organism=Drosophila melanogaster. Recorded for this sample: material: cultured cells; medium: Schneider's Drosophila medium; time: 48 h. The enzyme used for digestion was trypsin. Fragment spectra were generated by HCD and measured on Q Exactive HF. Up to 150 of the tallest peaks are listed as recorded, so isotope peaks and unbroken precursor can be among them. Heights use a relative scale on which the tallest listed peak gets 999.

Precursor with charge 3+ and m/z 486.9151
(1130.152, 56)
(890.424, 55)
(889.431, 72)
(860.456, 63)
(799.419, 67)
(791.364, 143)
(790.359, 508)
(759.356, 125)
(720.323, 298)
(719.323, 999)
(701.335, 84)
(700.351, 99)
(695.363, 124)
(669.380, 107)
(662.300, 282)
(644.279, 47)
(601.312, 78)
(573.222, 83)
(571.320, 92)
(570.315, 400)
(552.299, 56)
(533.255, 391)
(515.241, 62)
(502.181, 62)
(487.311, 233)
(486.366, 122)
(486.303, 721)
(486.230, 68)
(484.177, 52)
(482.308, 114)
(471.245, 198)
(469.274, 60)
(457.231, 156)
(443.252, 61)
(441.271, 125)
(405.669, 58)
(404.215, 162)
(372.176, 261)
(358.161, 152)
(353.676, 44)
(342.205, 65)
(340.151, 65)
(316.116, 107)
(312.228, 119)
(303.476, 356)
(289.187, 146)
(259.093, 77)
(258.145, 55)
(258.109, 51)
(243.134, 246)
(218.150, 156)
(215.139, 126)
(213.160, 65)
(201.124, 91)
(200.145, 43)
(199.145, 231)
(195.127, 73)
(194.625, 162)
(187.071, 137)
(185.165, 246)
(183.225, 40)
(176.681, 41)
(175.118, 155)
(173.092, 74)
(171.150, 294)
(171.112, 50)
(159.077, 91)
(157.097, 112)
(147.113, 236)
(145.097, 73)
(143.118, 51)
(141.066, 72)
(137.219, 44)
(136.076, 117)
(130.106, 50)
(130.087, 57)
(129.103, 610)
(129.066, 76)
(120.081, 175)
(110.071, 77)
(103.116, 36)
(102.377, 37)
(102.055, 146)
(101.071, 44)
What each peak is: 147.11 y1 +K; 218.15 y2 +A; 289.19 y3 +A; 145.10 y3(2+); 404.22 y4 +D; 533.26 y5 +E; 662.30 y6 +E; 719.32 y7 +G; 790.36 y8 +A; 889.43 y9 +V; 199.15 b2 +VV; 312.23 b3 +I; 441.27 b4 +E; 570.32 b5 +E; 669.38 b6 +V; 129.10 y1-H2O; 130.09 y1-NH3; 201.12 y2-NH3; 515.24 y5-H2O; 552.30 b5-H2O; 171.15 a2; 101.07 AG-CO internal; 129.07 AG internal; 143.12 VA-CO internal; 159.08 GE-CO internal; 171.11 VA internal; 185.17 VI-CO internal; 187.07 GE internal; 213.16 VI internal; 215.14 IE-CO internal; 243.13 IE internal; 258.11 AGE internal; 259.09 EE internal; 316.12 GEE internal; 340.15 EEV-H2O internal; 342.21 VIE internal; 358.16 EEV internal; 372.18 IEE internal; 471.25 VIEE internal; 102.06 immonium E; 130.11 y1-H2O+i; 571.32 b5+i; 720.32 y7+i; 791.36 y8+i
Match: VVIEEVAGEEDAAK (99%)
Modified residues: none | Formula: C62H103N15O25 | Calculated mass: 1457.7250 Da | Precursor error: -1.0 ppm | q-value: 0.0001 | Protein match: Thioredoxin domain-containing protein 5 homolog (prtp, Q9VYV3) | Protein positions: 287-300 | Protein's organism: Drosophila melanogaster | Order not fixed by the main ion series: none